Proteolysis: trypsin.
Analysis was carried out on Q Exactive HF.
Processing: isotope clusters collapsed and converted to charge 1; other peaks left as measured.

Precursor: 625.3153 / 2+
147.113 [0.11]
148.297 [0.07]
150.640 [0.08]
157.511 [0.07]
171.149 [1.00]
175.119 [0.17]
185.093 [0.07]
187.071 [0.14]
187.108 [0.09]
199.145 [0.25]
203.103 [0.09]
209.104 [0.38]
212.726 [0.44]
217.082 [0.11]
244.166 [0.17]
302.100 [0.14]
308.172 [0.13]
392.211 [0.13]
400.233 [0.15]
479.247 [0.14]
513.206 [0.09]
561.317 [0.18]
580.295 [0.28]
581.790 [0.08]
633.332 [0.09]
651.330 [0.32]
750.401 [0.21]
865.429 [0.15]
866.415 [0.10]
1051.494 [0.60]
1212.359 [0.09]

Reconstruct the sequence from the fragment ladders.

The precursor sits at m/z 625.3153 with charge 2+, so the neutral mass is 1248.616 Da.

The y series goes from the C-terminus, and its starting value is water plus a proton (19.018):
y1 147.113: +128.095 = K
y ion 392.211: +245.098 = perhaps M + N (order unknown)
y ion 479.247: +87.036 = S
y ion 580.295: +101.048 = T
y ion 651.330: +71.035 = A
y ion 750.401: +99.071 = V
y ion 865.429: +115.028 = D
y ion 1051.494: +186.065 = perhaps W, or A + D, or E + G (order unknown)
Gap from the last y ion to MH+: 198.13 = a mass that would fit V + V

Reading, N- to C-terminus: (198.13 Da)(186.065 Da)DVATS(245.098 Da)K (unresolved stretches are given as masses).

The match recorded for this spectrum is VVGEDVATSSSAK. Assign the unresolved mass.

198.13 Da is VV, whose residues add up to 198.137.
186.065 Da is GE, whose residues add up to 186.064.
245.098 Da is SSA, whose residues add up to 245.101.
Peptide mass: 1248.620 Da (calculated).

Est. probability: 99%
Labelled peaks: 147.113 (y1) | 171.149 (a2) | 187.071 (internal-GE) | 199.145 (b2) | 302.100 (internal-GED) | 392.211 (y4) | 479.247 (y5) | 580.295 (y6) | 651.330 (y7) | 750.401 (y8) | 865.429 (y9) | 1051.494 (y11)